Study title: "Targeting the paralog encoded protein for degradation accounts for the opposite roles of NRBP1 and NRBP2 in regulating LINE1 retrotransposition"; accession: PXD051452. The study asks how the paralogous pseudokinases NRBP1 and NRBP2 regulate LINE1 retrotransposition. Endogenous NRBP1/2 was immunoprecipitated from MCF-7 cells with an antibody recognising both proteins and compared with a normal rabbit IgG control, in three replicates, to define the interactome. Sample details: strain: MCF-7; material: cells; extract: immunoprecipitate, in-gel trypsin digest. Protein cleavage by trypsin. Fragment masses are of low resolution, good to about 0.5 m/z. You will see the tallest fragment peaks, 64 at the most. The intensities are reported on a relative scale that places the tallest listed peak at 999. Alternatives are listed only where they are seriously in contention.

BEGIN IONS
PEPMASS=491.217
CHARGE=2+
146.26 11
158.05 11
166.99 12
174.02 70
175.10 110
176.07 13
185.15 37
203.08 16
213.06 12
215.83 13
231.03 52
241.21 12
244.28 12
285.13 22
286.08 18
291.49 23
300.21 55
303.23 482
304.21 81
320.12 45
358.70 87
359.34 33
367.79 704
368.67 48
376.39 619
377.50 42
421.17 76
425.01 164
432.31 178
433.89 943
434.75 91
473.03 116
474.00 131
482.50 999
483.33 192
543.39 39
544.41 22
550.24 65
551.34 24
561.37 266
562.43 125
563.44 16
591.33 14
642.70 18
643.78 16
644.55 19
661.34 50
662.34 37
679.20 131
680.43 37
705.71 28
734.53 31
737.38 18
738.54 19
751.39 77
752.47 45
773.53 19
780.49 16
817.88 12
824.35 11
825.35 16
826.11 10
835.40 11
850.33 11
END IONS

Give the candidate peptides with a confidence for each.
DDW(+3.99)EEKR
ID confidence: fairly confident

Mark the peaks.
175.10 [y1] | 231.03 [b2] | 285.13 [y2-H2O] | 303.23 [y2] | 376.39 [y5²⁺] | 421.17 [b3] | 432.31 [y3] | 433.89 [y6²⁺] | 482.50 [p-H2O²⁺] | 543.39 [y4-H2O] | 550.24 [b4] | 551.34 [b4+i] | 561.37 [y4] | 562.43 [y4+i] | 661.34 [b5-H2O] | 679.20 [b5] | 751.39 [y5] | 752.47 [y5+i]

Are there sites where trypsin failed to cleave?
Yes: after K6 (1 in all).

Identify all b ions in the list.
b2, b3, b4 and b5.

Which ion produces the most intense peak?
The ion p-H2O²⁺ accounts for m/z 482.50: the whole peptide after loss of water.

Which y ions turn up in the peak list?
y1, y2, y3, y4, y5 and y6.